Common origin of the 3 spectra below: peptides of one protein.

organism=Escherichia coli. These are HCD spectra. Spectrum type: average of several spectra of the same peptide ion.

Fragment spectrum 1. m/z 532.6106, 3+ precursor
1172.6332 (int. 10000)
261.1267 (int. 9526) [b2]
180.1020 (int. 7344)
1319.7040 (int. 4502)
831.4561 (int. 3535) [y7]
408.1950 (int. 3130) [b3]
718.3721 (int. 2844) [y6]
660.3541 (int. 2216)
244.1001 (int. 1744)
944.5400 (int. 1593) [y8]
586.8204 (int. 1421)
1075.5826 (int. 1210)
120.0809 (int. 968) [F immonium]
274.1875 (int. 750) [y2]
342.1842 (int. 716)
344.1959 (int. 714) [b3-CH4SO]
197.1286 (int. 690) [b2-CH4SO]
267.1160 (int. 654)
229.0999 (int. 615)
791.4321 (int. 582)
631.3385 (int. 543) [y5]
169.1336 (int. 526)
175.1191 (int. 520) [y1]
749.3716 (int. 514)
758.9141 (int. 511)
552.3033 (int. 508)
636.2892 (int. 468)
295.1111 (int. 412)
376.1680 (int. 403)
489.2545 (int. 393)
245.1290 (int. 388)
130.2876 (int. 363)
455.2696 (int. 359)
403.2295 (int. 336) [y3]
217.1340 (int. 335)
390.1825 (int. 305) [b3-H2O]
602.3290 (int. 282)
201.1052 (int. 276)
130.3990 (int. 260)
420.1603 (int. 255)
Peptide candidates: {"IM[+15.9949]FPM[+15.9949]IISVEEVR": "confident"}

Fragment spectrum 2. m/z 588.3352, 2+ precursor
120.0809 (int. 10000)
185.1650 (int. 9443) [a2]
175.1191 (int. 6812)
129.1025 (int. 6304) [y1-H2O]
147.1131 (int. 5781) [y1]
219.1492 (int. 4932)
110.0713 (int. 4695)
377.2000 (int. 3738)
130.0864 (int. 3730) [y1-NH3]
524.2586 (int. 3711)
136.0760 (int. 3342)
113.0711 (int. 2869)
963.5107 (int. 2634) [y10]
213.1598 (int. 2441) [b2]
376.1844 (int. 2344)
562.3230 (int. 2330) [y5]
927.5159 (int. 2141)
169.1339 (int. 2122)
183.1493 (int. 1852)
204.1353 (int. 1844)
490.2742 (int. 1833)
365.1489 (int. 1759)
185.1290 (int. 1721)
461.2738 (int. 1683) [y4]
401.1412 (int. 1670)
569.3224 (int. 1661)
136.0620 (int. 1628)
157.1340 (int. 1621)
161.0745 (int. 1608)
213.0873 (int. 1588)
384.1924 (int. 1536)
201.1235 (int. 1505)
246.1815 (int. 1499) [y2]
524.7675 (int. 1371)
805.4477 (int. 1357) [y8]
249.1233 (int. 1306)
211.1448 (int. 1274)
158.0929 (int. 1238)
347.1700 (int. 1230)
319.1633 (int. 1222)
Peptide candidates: {"IVGTGSVTSQVK": "confident"}

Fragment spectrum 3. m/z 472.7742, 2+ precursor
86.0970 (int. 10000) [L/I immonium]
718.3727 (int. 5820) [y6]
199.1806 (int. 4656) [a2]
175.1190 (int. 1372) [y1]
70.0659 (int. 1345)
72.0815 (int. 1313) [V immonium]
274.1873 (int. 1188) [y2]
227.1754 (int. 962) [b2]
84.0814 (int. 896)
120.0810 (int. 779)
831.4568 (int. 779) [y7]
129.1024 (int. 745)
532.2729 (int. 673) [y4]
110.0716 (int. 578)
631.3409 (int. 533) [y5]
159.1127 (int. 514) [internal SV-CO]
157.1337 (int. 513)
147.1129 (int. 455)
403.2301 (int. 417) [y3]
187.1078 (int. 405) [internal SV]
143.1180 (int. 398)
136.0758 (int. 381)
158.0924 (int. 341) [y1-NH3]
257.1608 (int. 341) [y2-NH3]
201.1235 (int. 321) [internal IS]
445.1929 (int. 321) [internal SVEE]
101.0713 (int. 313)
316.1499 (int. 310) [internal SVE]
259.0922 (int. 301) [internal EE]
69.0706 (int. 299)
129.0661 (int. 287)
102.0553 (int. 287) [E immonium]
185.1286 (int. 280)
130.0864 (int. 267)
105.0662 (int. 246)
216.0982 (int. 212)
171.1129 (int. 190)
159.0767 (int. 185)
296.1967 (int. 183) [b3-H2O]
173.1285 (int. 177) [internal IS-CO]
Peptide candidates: {"IISVEEVR": "confident"}

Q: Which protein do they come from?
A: Phosphoenolpyruvate-protein phosphotransferase (ptsI, P08839).

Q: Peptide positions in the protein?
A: IVGTGSVTSQVK (202-213), IMFPMIISVEEVR (388-400), IISVEEVR (393-400).

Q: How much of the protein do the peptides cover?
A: They cover 4% of the protein, 25 of its 575 residues.